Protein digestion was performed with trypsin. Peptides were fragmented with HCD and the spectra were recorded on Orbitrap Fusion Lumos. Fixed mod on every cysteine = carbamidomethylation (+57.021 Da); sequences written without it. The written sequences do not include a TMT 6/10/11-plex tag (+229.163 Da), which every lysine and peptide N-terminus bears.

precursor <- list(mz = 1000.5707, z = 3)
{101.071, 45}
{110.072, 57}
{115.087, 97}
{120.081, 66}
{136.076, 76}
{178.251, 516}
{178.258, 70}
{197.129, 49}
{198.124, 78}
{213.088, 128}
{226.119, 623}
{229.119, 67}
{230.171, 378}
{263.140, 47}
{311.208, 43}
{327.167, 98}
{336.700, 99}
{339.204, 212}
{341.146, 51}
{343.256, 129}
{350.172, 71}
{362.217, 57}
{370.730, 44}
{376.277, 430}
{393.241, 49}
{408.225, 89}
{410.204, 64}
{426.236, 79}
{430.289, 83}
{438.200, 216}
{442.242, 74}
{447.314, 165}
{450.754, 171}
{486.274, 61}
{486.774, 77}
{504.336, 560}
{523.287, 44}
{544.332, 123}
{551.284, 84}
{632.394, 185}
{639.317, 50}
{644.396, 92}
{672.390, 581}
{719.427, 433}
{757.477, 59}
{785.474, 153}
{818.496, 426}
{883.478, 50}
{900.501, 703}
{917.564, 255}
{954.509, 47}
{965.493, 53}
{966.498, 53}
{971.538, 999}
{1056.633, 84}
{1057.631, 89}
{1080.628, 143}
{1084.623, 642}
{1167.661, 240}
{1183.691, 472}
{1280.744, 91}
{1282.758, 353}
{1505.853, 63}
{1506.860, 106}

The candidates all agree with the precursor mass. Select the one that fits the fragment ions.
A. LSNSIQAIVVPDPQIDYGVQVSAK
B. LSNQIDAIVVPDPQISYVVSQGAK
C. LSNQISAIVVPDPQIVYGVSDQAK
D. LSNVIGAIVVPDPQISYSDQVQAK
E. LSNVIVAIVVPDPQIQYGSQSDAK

The answer is LSNQIDAIVVPDPQISYVVSQGAK, option B. Compare the matched b and y ions: 8 for A, 21 for B, 8 for C, 5 for D and 5 for E.

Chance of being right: 0.99
Fragment annotation:
376.277 y1
447.314 y2
504.336 y3
632.394 y4
719.427 y5
818.496 y6
917.564 y7
1080.628 y8
1167.661 y9
1280.744 y10
1505.853 y12
343.256 b1
430.289 b2
544.332 b3
672.390 b4
785.474 b5
900.501 b6
971.538 b7
1084.623 b8
1183.691 b9
1282.758 b10
883.478 b6-NH3
954.509 b7-NH3
644.396 a4
757.477 a5
1056.633 a8
197.129 int VP
198.124 int PQ-CO
213.088 int PD
226.119 int PQ
229.119 int ID
263.140 int YV
339.204 int PQI
341.146 int DPQ
350.172 int SYV
426.236 int PQIS
438.200 int PDPQ
551.284 int PDPQI
101.071 Q immonium
136.076 Y immonium
230.171 tag ion
1057.631 a8 13C
1506.860 y12 13C